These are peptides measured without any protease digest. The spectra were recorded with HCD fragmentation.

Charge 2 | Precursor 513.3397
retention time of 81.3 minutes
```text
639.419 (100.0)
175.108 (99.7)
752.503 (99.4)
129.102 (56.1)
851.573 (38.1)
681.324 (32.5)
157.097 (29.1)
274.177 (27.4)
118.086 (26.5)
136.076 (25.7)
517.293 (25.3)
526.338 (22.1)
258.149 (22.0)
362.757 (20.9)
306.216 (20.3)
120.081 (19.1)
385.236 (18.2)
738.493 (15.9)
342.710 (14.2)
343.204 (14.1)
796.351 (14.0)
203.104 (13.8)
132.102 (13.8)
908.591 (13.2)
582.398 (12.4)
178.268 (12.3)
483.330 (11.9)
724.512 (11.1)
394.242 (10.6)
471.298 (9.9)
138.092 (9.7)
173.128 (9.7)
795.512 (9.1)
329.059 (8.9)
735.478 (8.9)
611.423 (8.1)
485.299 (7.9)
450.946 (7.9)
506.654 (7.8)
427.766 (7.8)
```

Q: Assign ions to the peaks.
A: 118.086 = y1; 157.097 = y2-H2O; 175.108 = y2; 274.177 = y3; 483.330 = internal-KQLI; 526.338 = b5; 611.423 = a6; 639.419 = b6; 724.512 = a7; 735.478 = b7-NH3; 752.503 = b7; 851.573 = b8; 908.591 = b9

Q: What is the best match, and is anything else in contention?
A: LGVKQLIVGV
Probability correct: 0.99

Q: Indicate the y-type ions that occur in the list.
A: y1, y2 and y3.

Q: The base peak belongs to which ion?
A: m/z 639.419, ion b6, the first 6 residues (LGVKQL), charge 1+.

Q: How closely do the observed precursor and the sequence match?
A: The calculated m/z equals 513.3395; accordingly, the error equals +0.4 ppm.

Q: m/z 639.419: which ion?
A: The peak at m/z 639.419 is the ion b6, which here means the first 6 residues (LGVKQL), charge 1+.